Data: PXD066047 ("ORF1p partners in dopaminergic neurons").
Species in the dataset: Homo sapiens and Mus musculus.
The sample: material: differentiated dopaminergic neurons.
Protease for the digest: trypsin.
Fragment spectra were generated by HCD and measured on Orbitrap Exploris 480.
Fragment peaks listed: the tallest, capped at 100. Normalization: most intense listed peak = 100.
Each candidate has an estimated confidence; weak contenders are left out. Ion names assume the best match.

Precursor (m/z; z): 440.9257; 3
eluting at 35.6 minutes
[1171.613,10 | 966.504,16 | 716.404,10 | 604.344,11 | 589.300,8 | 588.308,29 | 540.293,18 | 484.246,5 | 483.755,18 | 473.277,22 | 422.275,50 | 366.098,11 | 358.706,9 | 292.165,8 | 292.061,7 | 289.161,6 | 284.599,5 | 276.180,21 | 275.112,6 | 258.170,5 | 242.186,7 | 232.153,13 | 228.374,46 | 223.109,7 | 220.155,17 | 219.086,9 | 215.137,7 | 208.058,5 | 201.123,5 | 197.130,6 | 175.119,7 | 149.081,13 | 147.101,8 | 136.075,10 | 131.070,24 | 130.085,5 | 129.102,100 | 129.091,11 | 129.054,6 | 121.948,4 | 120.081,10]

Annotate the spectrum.
- y(1) +R, 175.119
- y(2) +N, 289.161
- y(4) +AI, 473.277
- y(5) +D, 588.308
- y(6) +K, 716.404
- y(6)++, 358.706
- y(8) +SY, 966.504
- y(8)++, 483.755
- y(9)++ +I, 540.293
- y(10)++ +K, 604.344
- b(2) +LK, 242.186
- Imm-Y, 136.075

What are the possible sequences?
LKISYKDAINR
Conf.: very high, 99%
Other candidates: none

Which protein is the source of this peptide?
Desmoplakin (DSP, P15924, Homo sapiens), residues 2781 to 2791.

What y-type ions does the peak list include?
y1, y2, y4, y5, y6, y8, y9 and y10.